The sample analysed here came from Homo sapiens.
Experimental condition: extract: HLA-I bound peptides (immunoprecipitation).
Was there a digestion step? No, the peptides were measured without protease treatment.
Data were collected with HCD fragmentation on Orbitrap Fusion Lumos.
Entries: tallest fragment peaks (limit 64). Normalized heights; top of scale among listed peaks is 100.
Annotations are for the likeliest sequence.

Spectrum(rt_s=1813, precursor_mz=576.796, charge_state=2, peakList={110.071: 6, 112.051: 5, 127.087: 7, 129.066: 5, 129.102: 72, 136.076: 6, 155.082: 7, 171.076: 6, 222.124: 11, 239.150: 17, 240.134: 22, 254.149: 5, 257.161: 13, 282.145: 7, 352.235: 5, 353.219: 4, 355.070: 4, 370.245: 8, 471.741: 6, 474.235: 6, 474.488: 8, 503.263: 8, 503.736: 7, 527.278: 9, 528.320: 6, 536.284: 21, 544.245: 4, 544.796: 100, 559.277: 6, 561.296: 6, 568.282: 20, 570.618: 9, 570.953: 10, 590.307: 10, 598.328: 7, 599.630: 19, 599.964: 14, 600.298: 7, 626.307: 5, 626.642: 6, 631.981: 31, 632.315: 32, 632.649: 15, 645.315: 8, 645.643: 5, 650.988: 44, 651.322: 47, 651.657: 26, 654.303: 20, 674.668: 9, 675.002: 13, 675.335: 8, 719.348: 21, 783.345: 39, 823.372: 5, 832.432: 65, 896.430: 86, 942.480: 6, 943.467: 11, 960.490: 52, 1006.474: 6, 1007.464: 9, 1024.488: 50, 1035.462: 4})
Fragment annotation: 654.303 = y5+, 783.345 = y6+ +E, 896.430 = y7+ +I, 1024.488 = y8+ +Q, 257.161 = b2+ +KQ, 370.245 = b3+ +I, 590.307 = y5-CH4SO+, 719.348 = y6-CH4SO+, 832.432 = y7-CH4SO+, 960.490 = y8-CH4SO+, 1006.474 = y8-H2O+, 1007.464 = y8-NH3+, 239.150 = b2-H2O+, 240.134 = b2-NH3+, 352.235 = b3-H2O+, 353.219 = b3-NH3+, 544.796 = p-CH4SO++, 568.282 = p-NH3++
Best match: KQIENARM(ox)F
Chance of being right: 0.99
Mods: oxidation on M8; Elemental formula: C49H81N15O15S; Calculated mass: 1151.5757 Da; Matched intensity: 49%; Cleavages seen: 4 of 8; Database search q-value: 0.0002; Protein: C-1-tetrahydrofolate synthase, cytoplasmic (MTHFD1, P11586); Protein's organism: Homo sapiens; Precursor neutral mass: 1151.577 Da; Order taken from the database: N5-F9